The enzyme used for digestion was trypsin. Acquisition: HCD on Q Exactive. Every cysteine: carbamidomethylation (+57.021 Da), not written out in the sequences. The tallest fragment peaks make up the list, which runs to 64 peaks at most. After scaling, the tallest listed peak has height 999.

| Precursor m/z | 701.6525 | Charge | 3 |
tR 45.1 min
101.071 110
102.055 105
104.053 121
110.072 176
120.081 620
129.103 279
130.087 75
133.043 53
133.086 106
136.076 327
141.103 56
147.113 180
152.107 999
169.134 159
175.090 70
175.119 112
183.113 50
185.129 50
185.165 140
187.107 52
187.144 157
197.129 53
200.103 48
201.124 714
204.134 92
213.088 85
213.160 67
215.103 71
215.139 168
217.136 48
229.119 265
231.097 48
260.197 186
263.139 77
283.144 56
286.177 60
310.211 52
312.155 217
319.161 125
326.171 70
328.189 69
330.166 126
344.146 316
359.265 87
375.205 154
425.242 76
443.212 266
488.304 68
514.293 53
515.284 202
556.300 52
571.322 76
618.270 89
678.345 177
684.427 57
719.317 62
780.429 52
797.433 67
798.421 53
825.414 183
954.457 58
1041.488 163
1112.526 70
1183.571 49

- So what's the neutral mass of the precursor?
  The value is 2101.936 Da, the product of (m/z − 1.00728) and 3.

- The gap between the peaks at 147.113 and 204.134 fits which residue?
  The interval measures 57.021 and matches glycine (G), residue mass 57.021.

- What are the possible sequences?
  DITLAMDCAASEFYK(cr)DGK [very high]

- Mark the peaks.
  147.113,y1
204.134,y2
319.161,y3
515.284,y4
678.345,y5
825.414,y6
954.457,y7
1041.488,y8
1112.526,y9
1183.571,y10
229.119,b2
330.166,b3
129.103,y1-H2O
130.087,y1-NH3
187.107,y2-NH3
312.155,b3-H2O
425.242,b4-H2O
201.124,a2
185.129,int(LA)
187.144,int(IT-CO)
197.129,int(IT-H2O)
215.139,int(IT)
286.177,int(TLA)
102.055,E immonium
104.053,M immonium
120.081,F immonium
133.043,C(cam) immonium
136.076,Y immonium

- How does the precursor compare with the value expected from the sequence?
  Using the theoretical m/z of 701.6518, one obtains an error of +1.0 ppm.

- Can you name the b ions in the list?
  b2 and b3.